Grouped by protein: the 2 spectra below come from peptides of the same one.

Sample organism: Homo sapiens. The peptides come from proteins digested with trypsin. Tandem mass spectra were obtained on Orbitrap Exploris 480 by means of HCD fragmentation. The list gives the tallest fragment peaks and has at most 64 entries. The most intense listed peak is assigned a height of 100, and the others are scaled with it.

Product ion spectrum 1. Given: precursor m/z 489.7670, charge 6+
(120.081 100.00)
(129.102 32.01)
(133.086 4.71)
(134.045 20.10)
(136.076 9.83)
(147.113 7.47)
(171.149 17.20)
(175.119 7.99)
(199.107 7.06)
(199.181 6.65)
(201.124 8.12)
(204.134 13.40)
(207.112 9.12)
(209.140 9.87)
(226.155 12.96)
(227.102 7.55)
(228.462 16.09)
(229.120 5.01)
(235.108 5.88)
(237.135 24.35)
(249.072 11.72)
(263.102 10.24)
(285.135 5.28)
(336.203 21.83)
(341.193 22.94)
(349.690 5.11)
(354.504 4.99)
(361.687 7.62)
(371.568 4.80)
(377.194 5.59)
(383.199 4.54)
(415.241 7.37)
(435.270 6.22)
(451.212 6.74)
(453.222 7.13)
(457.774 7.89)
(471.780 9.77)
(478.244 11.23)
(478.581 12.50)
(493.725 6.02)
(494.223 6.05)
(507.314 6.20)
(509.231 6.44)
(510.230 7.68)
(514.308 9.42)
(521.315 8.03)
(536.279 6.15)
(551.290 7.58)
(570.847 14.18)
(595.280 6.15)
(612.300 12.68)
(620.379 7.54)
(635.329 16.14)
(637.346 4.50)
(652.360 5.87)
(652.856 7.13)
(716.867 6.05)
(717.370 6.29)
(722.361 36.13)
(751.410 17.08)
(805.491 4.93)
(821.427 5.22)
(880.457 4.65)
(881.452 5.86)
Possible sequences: {"VVHVVDKHILVFDPKQEEVSFFHGK": "very high"}
Identified fragments: 147.11: y1, 204.13: y2, 341.19: y3, 635.33: y5, 722.36: y6, 361.69: y6^2, 821.43: y7, 716.87: y12^2, 478.24: y12^3, 336.20: b3, 435.27: b4, 514.31: b9^2, 570.85: b10^2, 620.38: b11^2, 129.10: y1-H2O, 595.28: y10-H2O^2, 171.15: a2, 201.12: internal EV-CO, 207.11: internal SF-CO, 209.14: internal VH-CO, 226.16: internal PK, 229.12: internal EV, 235.11: internal SF, 237.14: internal VH, 263.10: internal FD, 285.14: internal FH, 612.30: internal PKQEE, 120.08: immonium F, 478.58: y12^3 iso1, 717.37: y12^2 iso1

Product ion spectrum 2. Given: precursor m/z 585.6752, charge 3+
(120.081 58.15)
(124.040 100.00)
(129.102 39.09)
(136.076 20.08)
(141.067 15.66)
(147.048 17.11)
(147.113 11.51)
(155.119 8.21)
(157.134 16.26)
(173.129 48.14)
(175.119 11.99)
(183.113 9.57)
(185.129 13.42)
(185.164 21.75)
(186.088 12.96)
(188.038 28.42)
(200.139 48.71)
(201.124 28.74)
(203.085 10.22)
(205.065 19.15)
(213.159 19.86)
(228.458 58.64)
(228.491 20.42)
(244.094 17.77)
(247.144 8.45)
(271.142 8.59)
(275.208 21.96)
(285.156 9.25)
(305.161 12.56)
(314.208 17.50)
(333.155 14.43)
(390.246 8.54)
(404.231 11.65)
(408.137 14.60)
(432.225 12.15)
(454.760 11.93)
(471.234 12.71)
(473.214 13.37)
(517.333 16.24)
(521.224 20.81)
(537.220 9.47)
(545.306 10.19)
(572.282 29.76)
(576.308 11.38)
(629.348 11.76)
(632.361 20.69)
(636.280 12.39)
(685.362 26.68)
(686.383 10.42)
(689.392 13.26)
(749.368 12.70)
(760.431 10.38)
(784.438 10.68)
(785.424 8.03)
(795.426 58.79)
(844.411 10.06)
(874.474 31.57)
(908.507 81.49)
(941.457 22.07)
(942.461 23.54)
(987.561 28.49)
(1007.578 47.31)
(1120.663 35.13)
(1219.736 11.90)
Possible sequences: {"SLLALGNVINALADSKR": "very high"}
Identified fragments: 175.12: y1, 390.25: y3, 576.31: y5, 689.39: y6, 760.43: y7, 874.47: y8, 987.56: y9, 629.35: y12^2, 201.12: b2, 314.21: b3, 183.11: b2-H2O, 173.13: a2
Another precursor seems to contribute: GM(+15.99)GGAFVLVLYDEIKK [z=3] - 147.11: y1, 205.07: b2, 275.21: y2, 517.33: y4, 632.36: y5, 636.28: b7, 749.37: b8, 795.43: y6, 908.51: y7, 1007.58: y8, 1120.66: y9, 1219.74: y10

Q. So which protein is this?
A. Kinesin-like protein KIF18A (KIF18A, Q8NI77).

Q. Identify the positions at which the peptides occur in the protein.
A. VVHVVDKHILVFDPKQEEVSFFHGK (33-57), SLLALGNVINALADSKR (284-300).

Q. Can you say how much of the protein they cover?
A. 42 of 898 amino acid residues (5%).